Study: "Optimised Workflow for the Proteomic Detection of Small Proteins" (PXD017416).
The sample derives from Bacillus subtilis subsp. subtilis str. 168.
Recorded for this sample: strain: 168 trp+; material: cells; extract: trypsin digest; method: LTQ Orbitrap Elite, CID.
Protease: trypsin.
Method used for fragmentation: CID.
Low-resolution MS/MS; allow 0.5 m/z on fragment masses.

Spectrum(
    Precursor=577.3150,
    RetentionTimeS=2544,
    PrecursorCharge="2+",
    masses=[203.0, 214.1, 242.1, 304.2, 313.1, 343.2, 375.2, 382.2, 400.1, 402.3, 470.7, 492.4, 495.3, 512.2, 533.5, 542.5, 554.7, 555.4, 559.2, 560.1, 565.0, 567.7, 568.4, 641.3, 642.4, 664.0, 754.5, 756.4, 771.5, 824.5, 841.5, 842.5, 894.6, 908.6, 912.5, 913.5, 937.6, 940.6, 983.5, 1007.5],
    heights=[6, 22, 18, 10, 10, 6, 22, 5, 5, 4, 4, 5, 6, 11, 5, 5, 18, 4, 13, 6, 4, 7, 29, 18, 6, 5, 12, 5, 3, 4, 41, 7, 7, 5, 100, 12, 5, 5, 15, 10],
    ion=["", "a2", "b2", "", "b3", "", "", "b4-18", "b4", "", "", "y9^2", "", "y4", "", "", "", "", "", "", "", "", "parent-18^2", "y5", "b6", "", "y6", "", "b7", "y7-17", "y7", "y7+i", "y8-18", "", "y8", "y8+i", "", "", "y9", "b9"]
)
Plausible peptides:
#1 [Carbamidomethyl]-LAASLEEHVK | high
Bonds covered: 8 of 9
Organism: Bacillus subtilis
Neutral mass: 1152.615 Da